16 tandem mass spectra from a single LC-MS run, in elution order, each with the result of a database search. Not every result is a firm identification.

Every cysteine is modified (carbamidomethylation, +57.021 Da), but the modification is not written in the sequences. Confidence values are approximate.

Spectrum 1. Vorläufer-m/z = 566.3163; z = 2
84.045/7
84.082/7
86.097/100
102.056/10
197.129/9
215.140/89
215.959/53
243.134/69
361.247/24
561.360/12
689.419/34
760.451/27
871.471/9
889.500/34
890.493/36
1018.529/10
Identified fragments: y3 +TLK at 361.247, y5 +TV at 561.360, y7 +GA at 689.419, y8 +A at 760.451, y9 +E at 889.500, y10 +E at 1018.529, b2 +LE at 243.134, a2 at 215.140, immonium E-H2O at 84.045, immonium K-NH3 at 84.082, immonium L/I at 86.097, immonium E at 102.056
Best candidate: LEEAGATVTLK
Match probability: 0.99
Close rivals: nothing close
Modified residues: none

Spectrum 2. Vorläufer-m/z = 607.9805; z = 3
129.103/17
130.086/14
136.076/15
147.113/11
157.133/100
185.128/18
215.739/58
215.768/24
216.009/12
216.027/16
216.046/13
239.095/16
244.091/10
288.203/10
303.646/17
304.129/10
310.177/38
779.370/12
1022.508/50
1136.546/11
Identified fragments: y1 +K at 147.113, y2 +Y at 310.177, y9 at 1022.508, y10 +N at 1136.546, b2 +AI at 185.128, y1-H2O at 129.103, y1-NH3 at 130.086, a2 at 157.133, immonium Y at 136.076
Best candidate: AITTDALNPTKAAEDYK
Match probability: 0.90
Close rivals: nothing close
Modified residues: none

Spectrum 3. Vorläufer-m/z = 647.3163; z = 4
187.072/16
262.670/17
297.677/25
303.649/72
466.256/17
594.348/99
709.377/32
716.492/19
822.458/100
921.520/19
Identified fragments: y5 at 594.348, y5^2 at 297.677, y6 +D at 709.377, y7 +L at 822.458, y8 +V at 921.520, b2 +EG at 187.072
Best candidate: EGLM[+15.9949]TTIHAYTGDQMVLDGPHRK
Match probability: 0.45
Close rivals: EGLMTTIHAYTGDQM[+15.9949]VLDGPHRK - 0.15
The site of the modification is ambiguous.

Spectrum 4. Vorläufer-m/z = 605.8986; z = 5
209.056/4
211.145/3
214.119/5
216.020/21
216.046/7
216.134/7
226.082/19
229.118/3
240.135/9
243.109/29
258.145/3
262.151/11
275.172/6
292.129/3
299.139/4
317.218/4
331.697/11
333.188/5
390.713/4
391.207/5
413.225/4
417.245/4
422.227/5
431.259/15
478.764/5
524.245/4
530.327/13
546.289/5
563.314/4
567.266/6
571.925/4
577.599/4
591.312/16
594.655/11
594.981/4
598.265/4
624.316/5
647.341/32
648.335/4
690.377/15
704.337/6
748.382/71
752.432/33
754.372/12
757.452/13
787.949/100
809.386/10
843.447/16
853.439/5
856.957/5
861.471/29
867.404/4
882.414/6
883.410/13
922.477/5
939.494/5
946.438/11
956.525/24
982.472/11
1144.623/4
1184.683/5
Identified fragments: y2 +KQ at 275.172, y4 +YE at 567.266, y5 +H at 704.337, y7 +NQ at 946.438, b5 at 591.312, b6 +V at 690.377, b7 +Y at 853.439, b11^2 at 647.341, y2-NH3 at 258.145, b17-NH3^2 at 982.472, a5 at 563.314
Best candidate: VSKEFVYQAIQHSDQYGVNQHYEKQ
Match probability: 0.90
Close rivals: nothing close
Modified residues: none
Probably mixed in: NQAYRPLLLTTDNGIK/3 at m/z 606.34, with b2 at 243.109, y3 at 317.218, y4 at 431.259, y5 at 546.289, y7 at 748.382, b7 at 843.447, b8 at 956.525, y11 at 1184.683

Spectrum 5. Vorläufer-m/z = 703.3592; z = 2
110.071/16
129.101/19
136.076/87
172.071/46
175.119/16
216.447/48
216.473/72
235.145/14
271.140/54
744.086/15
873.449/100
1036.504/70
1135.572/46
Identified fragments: y1 +R at 175.119, y7 at 873.449, y8 +Y at 1036.504, y9 +V at 1135.572, b2 +GN at 172.071, b3 +V at 271.140, immonium Y at 136.076
Best candidate: GNVVYPEMLVER
Match probability: 0.90
Close rivals: nothing close
Modified residues: none

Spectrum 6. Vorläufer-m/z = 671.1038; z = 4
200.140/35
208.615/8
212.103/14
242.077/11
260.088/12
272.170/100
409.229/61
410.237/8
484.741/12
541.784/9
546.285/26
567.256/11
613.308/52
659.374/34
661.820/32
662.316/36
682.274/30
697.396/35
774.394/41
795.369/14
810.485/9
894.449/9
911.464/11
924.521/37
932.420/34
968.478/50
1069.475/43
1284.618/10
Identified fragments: y7 at 894.449, b6 at 697.396, b7 +I at 810.485, b8 +N at 924.521, a2 at 200.140
Best candidate: NIIRAEINPNVVGYSFTM[+15.9949]EEIKK
Match probability: 0.60
Close rivals: nothing close

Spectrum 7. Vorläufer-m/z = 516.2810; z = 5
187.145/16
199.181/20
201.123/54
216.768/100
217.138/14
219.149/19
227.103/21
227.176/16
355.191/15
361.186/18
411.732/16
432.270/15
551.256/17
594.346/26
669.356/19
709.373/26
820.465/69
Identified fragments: y7 at 820.465, y11^2 at 669.356
Best candidate: QQLGLDEVLLMPEYKPPHVDKK
Match probability: 0.60
Close rivals: nothing close

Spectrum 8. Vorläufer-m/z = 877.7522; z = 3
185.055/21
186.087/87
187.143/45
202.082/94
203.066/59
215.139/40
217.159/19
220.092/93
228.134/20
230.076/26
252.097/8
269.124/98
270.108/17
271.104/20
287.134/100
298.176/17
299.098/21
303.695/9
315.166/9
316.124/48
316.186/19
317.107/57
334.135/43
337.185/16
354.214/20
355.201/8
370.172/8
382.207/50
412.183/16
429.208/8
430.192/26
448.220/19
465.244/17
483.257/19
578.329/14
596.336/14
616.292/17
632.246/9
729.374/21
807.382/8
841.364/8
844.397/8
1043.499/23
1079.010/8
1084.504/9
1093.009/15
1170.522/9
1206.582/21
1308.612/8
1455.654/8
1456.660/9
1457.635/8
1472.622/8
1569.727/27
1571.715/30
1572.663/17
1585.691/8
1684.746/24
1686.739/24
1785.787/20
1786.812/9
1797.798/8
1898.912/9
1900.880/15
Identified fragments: y2 +SN at 220.092, y3 +N at 334.135, b2 +GQ at 186.087, b3 +T at 287.134, b7 at 729.374, b11 at 1206.582, b14 +TFD at 1569.727, b19^2 at 1043.499, b20^2 +V at 1093.009, y2-H2O at 202.082, y2-NH3 at 203.066, y3-H2O at 316.124, y3-NH3 at 317.107, y4-H2O at 429.208, y4-NH3 at 430.192, b3-H2O at 269.124, b3-NH3 at 270.108, b4-H2O at 382.207, b5-H2O at 483.257, b6-H2O at 596.336, b20-NH3^2 at 1084.504, internal-TI-CO at 187.143, internal-TI at 215.139, internal-IN at 228.134, internal-TIT-H2O at 298.176, internal-GKE at 315.166, internal-TIT at 316.186, internal-YTF at 412.183
Best candidate: GQTITIDGKEYTFDKDSGEVINSN
Match probability: 0.90
Close rivals: nothing close
Modified residues: none

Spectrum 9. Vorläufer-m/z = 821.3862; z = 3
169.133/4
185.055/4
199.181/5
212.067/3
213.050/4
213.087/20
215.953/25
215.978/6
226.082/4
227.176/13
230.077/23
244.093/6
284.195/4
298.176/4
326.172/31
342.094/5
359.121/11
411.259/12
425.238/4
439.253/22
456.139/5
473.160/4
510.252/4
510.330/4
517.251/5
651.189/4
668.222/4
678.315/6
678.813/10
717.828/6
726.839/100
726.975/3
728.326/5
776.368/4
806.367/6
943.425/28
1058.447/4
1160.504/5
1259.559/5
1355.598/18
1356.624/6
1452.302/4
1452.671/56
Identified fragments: y4 at 517.251, y7 +GTM at 806.367, y8 +H at 943.425, y9 +D at 1058.447, y12 +PVT at 1355.598, y12^2 at 678.315, y13 +P at 1452.671, y13^2 at 726.839, y14^2 +V at 776.368, b2 +DN at 230.077, b3 +E at 359.121, b4 +N at 473.160, y13-H2O^2 at 717.828, b2-H2O at 212.067, b2-NH3 at 213.050, b3-NH3 at 342.094, b4-NH3 at 456.139, b6-NH3 at 668.222, internal-IL-CO at 199.181, internal-PD at 213.087, internal-NE-H2O at 226.082, internal-IL at 227.176, internal-NE at 244.093, internal-PVT at 298.176, internal-PDI at 326.172, internal-PDIL at 439.253, internal-PPVTD at 510.252, y12^2 M+1 at 678.813
Best candidate: DNENPDILVPPVTDHGTMPNMR
Match probability: 0.90
Close rivals: nothing close
Modified residues: none

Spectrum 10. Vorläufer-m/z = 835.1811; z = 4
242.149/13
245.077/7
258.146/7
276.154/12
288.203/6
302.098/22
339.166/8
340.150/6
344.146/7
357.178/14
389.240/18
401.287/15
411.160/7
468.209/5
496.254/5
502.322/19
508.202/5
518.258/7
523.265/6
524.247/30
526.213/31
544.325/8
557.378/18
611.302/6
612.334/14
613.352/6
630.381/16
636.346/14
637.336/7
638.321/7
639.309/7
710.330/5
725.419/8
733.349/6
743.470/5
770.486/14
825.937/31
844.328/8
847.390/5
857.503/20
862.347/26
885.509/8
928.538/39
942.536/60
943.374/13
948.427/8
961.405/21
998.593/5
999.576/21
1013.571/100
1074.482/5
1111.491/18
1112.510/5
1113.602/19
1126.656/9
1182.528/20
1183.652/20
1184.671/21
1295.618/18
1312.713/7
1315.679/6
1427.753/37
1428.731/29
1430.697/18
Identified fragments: y2 +EK at 276.154, y4 +NQ at 518.258, y6 +SQ at 733.349, y7 +N at 847.390, y8 +T at 948.427, y9 +Y at 1111.491, y10 +A at 1182.528, y11 +L at 1295.618, y2-H2O at 258.146, y11-H2O^2 at 639.309, b4-NH3 at 411.160, b5-H2O at 523.265, b5-NH3 at 524.247, b6-H2O at 636.346, b6-NH3 at 637.336
Best candidate: QGQNIIPKGETVLLEGDHILAYTNSQNQEK
Match probability: 0.90
Close rivals: nothing close
Modified residues: none
Probably mixed in: QLDEGIAGDNVGVLLR/2 at m/z 834.95, with b2 at 242.149, y2 at 288.203, b3 at 357.178, y3 at 401.287, y5 at 557.378, y7 at 770.486, y8 at 885.509, y9 at 942.536, y10 at 1013.571, b11 at 1112.510, y11 at 1126.656, y13 at 1312.713

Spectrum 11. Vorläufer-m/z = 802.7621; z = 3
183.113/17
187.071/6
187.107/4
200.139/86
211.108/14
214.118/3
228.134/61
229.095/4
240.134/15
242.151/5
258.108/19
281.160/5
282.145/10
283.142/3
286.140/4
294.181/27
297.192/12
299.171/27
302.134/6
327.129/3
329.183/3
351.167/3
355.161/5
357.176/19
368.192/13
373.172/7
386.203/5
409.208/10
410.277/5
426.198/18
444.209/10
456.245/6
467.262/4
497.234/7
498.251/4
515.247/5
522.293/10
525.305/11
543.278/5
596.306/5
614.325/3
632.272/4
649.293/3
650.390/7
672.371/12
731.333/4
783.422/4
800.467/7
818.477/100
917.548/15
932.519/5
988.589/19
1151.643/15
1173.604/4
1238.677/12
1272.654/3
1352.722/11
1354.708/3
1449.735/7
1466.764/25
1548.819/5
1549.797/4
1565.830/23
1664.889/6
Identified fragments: y2 +FK at 294.181, y3 +D at 409.208, y4 +I at 522.293, y5 +K at 650.390, y7 +PA at 818.477, y8 +V at 917.548, y9 +A at 988.589, y10 +Y at 1151.643, y11 +S at 1238.677, y12 +N at 1352.722, y13 +N at 1466.764, y14 +V at 1565.830, y14^2 at 783.422, y15 +V at 1664.889, b2 +NL at 228.134, b3 +A at 299.171, b4 +S at 386.203, y7-H2O at 800.467, y13-NH3 at 1449.735, b2-NH3 at 211.108, b3-H2O at 281.160, b3-NH3 at 282.145, b4-H2O at 368.192, b5-H2O at 467.262, a2 at 200.139, internal-DA at 187.071, internal-SV at 187.107, internal-VN at 214.118, internal-NN at 229.095, internal-AAV at 242.151, internal-DAA at 258.108, internal-VDA at 286.140, internal-PAK at 297.192, internal-SVD at 302.134, internal-VDAA at 357.176, internal-ASVD at 373.172, internal-PAKI at 410.277, internal-PAKID at 525.305, internal-PAKIDF at 672.371
Best candidate: NLASVDAAVVNNSYAVPAKIDFK
Match probability: 0.99
Close rivals: nothing close
Modified residues: none

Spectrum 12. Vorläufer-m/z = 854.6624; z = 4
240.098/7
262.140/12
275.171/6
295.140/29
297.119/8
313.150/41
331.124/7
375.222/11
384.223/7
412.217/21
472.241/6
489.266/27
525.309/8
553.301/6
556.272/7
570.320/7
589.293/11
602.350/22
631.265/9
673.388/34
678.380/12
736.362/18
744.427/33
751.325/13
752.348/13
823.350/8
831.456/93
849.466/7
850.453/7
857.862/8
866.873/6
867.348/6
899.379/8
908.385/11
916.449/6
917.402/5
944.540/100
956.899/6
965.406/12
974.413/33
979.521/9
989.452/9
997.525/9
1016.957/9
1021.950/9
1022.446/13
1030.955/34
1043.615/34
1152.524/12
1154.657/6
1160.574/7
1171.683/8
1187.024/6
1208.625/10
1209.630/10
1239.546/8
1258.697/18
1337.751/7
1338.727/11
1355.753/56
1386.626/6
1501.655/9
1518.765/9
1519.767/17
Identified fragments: y2 +DK at 262.140, y3 +L at 375.222, y4 +N at 489.266, y5 +L at 602.350, y6 +A at 673.388, y7 +A at 744.427, y8 +S at 831.456, y9 +L at 944.540, y10 +V at 1043.615, y12 +SQ at 1258.697, y13 +P at 1355.753, y13^2 at 678.380, b3 +DNT at 331.124, b6 +KGD at 631.265, b9 +KTE at 989.452, b10 +Y at 1152.524, b11 +S at 1239.546, b12 +F at 1386.626, b13 +D at 1501.655, b13^2 at 751.325, b15^2 +SG at 823.350, b16^2 +S at 866.873, b17^2 +T at 917.402, b18^2 +N at 974.413, b19^2 +L at 1030.955, b22^2 +PSQ at 1187.024, y4-NH3 at 472.241, y13-H2O at 1337.751, y13-NH3 at 1338.727, b16-H2O^2 at 857.862, b17-H2O^2 at 908.385, b18-H2O^2 at 965.406, b19-H2O^2 at 1021.950, b19-NH3^2 at 1022.446, internal-PSQ-H2O at 295.140, internal-PSQ at 313.150, internal-NLPS at 412.217
Best candidate: DNTKGDKTEYSFDSGSTNLPSQVLSAALNLDK
Match probability: 0.90
Close rivals: nothing close
Modified residues: none
Probably mixed in: EQGLDNLKVIDLPSDQKPYVYFIFAQDQK/4 at m/z 853.69, with y2 at 275.171, y5 at 589.293, y6 at 736.362, b9 at 997.525, y12 at 1518.765

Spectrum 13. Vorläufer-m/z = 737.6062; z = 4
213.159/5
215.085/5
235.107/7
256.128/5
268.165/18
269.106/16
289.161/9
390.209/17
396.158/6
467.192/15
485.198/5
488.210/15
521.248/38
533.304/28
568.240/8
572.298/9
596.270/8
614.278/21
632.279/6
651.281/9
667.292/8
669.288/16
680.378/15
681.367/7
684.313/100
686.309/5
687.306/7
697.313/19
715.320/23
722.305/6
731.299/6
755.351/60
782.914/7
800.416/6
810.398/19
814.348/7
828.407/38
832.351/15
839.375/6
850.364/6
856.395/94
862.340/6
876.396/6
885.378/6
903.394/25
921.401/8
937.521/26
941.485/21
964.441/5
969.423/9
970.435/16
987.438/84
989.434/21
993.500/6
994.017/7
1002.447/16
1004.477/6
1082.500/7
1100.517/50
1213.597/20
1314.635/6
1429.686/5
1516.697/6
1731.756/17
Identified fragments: y2 +NR at 289.161, y3 +T at 390.209, y4 +M at 521.248, y5 +Y at 684.313, y6 +A at 755.351, y7 +T at 856.395, y8 +M at 987.438, y9 +L at 1100.517, y10 +L at 1213.597, y11 +T at 1314.635, y12 +D at 1429.686, y13 +S at 1516.697, b6 at 687.306, b7 +Y at 850.364, b8 +A at 921.401, y5-NH3 at 667.292, y7-NH3 at 839.375, y8-H2O at 969.423, y9-H2O at 1082.500, b3-H2O at 256.128, b6-H2O at 669.288, b7-H2O at 832.351, b8-H2O at 903.394, b9-H2O at 1002.447, internal-YA at 235.107, internal-AVP at 268.165, internal-YMT at 396.158, internal-MTAY at 467.192
Best candidate: TATYSYYAVPVAGSSDTLLMTAYMTNR
Match probability: 0.90
Close rivals: nothing close
Modified residues: none

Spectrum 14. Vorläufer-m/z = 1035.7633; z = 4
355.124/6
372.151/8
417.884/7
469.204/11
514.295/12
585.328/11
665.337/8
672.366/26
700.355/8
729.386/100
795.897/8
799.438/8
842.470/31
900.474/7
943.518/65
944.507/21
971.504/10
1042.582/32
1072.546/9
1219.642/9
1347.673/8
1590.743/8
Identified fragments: y5 at 514.295, y6 +A at 585.328, y7 +S at 672.366, y8 +G at 729.386, y9 +L at 842.470, y10 +T at 943.518, y11 +V at 1042.582, b7 at 799.438, b8 +T at 900.474, b9 +A at 971.504, b10 +T at 1072.546, b11 +F at 1219.642, b12 +Q at 1347.673, b14^2 +QD at 795.897, b12-H2O^2 at 665.337, b28-NH3^2 at 1590.743, internal-QQD at 372.151
Best candidate: LTLNKDNTATFQQDLVYDFASSYNGQYVTLGSAGNVPK
Match probability: 0.90
Close rivals: nothing close
Modified residues: none

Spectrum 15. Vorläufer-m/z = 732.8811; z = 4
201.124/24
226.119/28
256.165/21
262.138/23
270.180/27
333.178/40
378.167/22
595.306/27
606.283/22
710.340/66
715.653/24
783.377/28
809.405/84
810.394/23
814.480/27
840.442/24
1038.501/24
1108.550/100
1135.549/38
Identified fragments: y2 +DK at 262.138, y3 +A at 333.178, y5 +YV at 595.306, y6 +D at 710.340, y7 +V at 809.405, y10 +ADL at 1108.550, b7 at 814.480, internal-SI at 201.124, internal-PQ at 226.119, internal-VDY at 378.167
Best candidate: KAPQILYAGNSISSNYLADLVDYVADK
Match probability: 0.90
Close rivals: nothing close
Modified residues: none

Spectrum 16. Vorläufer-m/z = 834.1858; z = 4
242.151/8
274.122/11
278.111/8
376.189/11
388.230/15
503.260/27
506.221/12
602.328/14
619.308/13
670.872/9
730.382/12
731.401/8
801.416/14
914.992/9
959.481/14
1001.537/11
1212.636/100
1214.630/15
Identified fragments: y4 at 388.230, y5 +D at 503.260, y6 +V at 602.328, y7 +Q at 730.382, y8 +A at 801.416, y10 +SA at 959.481, y13 +PGV at 1212.636, y14^2 +K at 670.872, y18^2 at 914.992, b4 at 506.221, b5 +I at 619.308, internal-QL at 242.151, internal-IC at 274.122, internal-YN at 278.111, internal-LDF at 376.189
Best candidate: DIYNICLEAQLTALDFIKPGVSAAQVDAAAR
Match probability: 0.90
Close rivals: nothing close
Modified residues: only the fixed ones

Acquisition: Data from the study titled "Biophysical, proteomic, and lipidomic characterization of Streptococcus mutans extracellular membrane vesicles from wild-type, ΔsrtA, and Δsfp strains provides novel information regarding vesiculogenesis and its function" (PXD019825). The biological source of the sample is Streptococcus mutans serotype C. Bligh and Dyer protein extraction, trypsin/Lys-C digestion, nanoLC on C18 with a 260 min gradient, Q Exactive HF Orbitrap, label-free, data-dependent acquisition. Proteolysis: trypsin. Instrument: Q Exactive HF.